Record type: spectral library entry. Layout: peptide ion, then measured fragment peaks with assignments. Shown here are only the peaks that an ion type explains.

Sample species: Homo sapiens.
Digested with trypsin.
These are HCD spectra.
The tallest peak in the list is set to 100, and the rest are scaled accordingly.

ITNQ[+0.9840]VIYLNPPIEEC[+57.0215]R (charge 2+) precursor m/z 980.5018
m/z:136.076; relInt:11; ann:Y immonium
m/z:175.119; relInt:23; ann:y(1)+
m/z:215.140; relInt:7; ann:b(2)+
m/z:216.098; relInt:12; ann:internal TN
m/z:228.135; relInt:6; ann:internal LN
m/z:244.093; relInt:21; ann:internal NQ[+0.9840]
m/z:249.161; relInt:9; ann:internal IY-CO
m/z:277.155; relInt:9; ann:internal IY
m/z:311.173; relInt:8; ann:b(3)-H2O+
m/z:329.184; relInt:7; ann:b(3)+
m/z:335.150; relInt:11; ann:y(2)+
m/z:342.204; relInt:7; ann:internal Q[+0.9840]VI
m/z:343.161; relInt:16; ann:internal NQ[+0.9840]V
m/z:345.140; relInt:21; ann:internal TNQ[+0.9840]
m/z:430.232; relInt:7; ann:a(4)+
m/z:444.208; relInt:18; ann:internal TNQ[+0.9840]V
m/z:458.223; relInt:22; ann:b(4)+
m/z:464.194; relInt:6; ann:y(3)+
m/z:529.299; relInt:6; ann:a(5)+
m/z:539.285; relInt:8; ann:b(5)-H2O+
m/z:557.295; relInt:12; ann:b(5)+
m/z:803.372; relInt:12; ann:y(6)+
m/z:883.399; relInt:20; ann:y(7)-NH3+
m/z:900.424; relInt:100; ann:y(7)+
m/z:997.453; relInt:6; ann:y(8)-NH3+
m/z:1014.466; relInt:34; ann:y(8)+
m/z:1127.555; relInt:14; ann:y(9)+
m/z:1128.556; relInt:15; ann:y(9)+ M+1
m/z:1290.614; relInt:35; ann:y(10)+
m/z:1386.689; relInt:8; ann:y(11)-NH3+
m/z:1403.695; relInt:27; ann:y(11)+
m/z:1404.699; relInt:32; ann:y(11)+ M+1
m/z:1502.787; relInt:6; ann:y(12)+
Conf.: strong, 90%
Other possibilities: ITNQVIYLNPPIEEC[+57.0215]R with an M+1 precursor, very weak, 5%

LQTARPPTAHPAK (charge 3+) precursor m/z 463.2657
m/z:110.071; relInt:31; ann:H immonium
m/z:129.102; relInt:18; ann:y(1)-H2O+
m/z:130.086; relInt:16; ann:y(1)-NH3+
m/z:147.113; relInt:37; ann:y(1)+
m/z:200.139; relInt:5; ann:y(2)-H2O+
m/z:218.150; relInt:28; ann:y(2)+
m/z:225.124; relInt:16; ann:b(2)-NH3+
m/z:242.150; relInt:15; ann:b(2)+
m/z:297.192; relInt:8; ann:y(3)-H2O+
m/z:315.203; relInt:100; ann:y(3)+
m/z:329.193; relInt:12; ann:internal TAR
m/z:434.251; relInt:5; ann:y(4)-H2O+
m/z:504.256; relInt:8; ann:internal PPTAH
m/z:523.298; relInt:6; ann:y(5)+
m/z:573.823; relInt:29; ann:y(11)++
m/z:628.848; relInt:4; ann:y(12)-H2O++
m/z:629.339; relInt:12; ann:y(12)-NH3++
m/z:637.854; relInt:7; ann:y(12)++
m/z:667.390; relInt:6; ann:b(6)+
m/z:818.451; relInt:11; ann:y(8)+
m/z:936.524; relInt:4; ann:b(9)+
Conf.: very strong, 99%

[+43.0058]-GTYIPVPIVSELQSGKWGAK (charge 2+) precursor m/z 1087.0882
m/z:169.133; relInt:16; ann:internal PV-CO
m/z:174.087; relInt:3; ann:a(2)+
m/z:183.149; relInt:18; ann:internal IP-CO
m/z:184.071; relInt:12; ann:b(2)-H2O+
m/z:197.128; relInt:6; ann:internal PV
m/z:202.082; relInt:34; ann:b(2)+
m/z:211.144; relInt:22; ann:internal IP
m/z:275.172; relInt:5; ann:y(3)+
m/z:310.212; relInt:15; ann:internal IPV
m/z:337.151; relInt:31; ann:a(3)+
m/z:347.134; relInt:82; ann:b(3)-H2O+
m/z:365.145; relInt:100; ann:b(3)+
m/z:407.266; relInt:4; ann:internal IPVP
m/z:478.232; relInt:20; ann:b(4)+
m/z:526.285; relInt:7; ann:internal PIVSE
m/z:639.373; relInt:4; ann:internal PIVSEL
m/z:646.363; relInt:7; ann:y(6)+
m/z:701.886; relInt:3; ann:y(13)++
m/z:733.400; relInt:15; ann:y(7)+
m/z:750.414; relInt:14; ann:y(14)++
m/z:750.915; relInt:23; ann:y(14)++ M+1
m/z:861.461; relInt:6; ann:y(8)+
m/z:974.542; relInt:6; ann:y(9)+
m/z:1190.616; relInt:19; ann:y(11)+
m/z:1289.680; relInt:12; ann:y(12)+
m/z:1499.828; relInt:40; ann:y(14)+
m/z:1695.944; relInt:38; ann:y(16)+
Conf.: very strong, 99%

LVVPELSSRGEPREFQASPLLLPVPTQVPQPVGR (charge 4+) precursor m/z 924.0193
m/z:101.071; relInt:9; ann:Q immonium
m/z:120.081; relInt:7; ann:F immonium
m/z:169.133; relInt:31; ann:internal VP-CO
m/z:171.112; relInt:7; ann:internal PT-CO
m/z:175.119; relInt:5; ann:y(1)+
m/z:183.148; relInt:5; ann:internal PL-CO
m/z:185.164; relInt:13; ann:a(2)+
m/z:197.128; relInt:20; ann:internal VP
m/z:199.107; relInt:9; ann:internal PT
m/z:211.143; relInt:12; ann:internal PL
m/z:213.159; relInt:26; ann:b(2)+
m/z:226.118; relInt:8; ann:internal PQ
m/z:232.139; relInt:8; ann:y(2)+
m/z:312.227; relInt:9; ann:b(3)+
m/z:324.227; relInt:6; ann:internal PLL
m/z:426.235; relInt:21; ann:internal VPTQ
m/z:428.261; relInt:15; ann:y(4)+
m/z:530.799; relInt:7; ann:y(10)-H2O++
m/z:531.297; relInt:9; ann:y(10)-H2O++ M+1
m/z:539.803; relInt:94; ann:y(10)++
m/z:637.864; relInt:22; ann:y(12)++
m/z:653.371; relInt:100; ann:y(6)+
m/z:694.409; relInt:7; ann:y(13)++
m/z:752.441; relInt:14; ann:y(7)+
m/z:880.504; relInt:13; ann:y(8)+
m/z:981.543; relInt:7; ann:y(9)+
m/z:983.005; relInt:9; ann:b(18)-H2O++
m/z:992.015; relInt:14; ann:b(18)++
m/z:992.518; relInt:19; ann:b(18)++ M+1
m/z:1060.581; relInt:8; ann:y(10)-H2O+
m/z:1078.598; relInt:85; ann:y(10)+
m/z:1097.084; relInt:45; ann:b(20)++
m/z:1153.627; relInt:54; ann:b(21)++
m/z:1167.627; relInt:6; ann:b(11)+
m/z:1177.658; relInt:6; ann:y(11)+
m/z:1210.172; relInt:82; ann:b(22)++
m/z:1274.718; relInt:48; ann:y(12)+
m/z:1308.238; relInt:55; ann:b(24)++
m/z:1521.826; relInt:7; ann:y(28)++
Conf.: very strong, 99%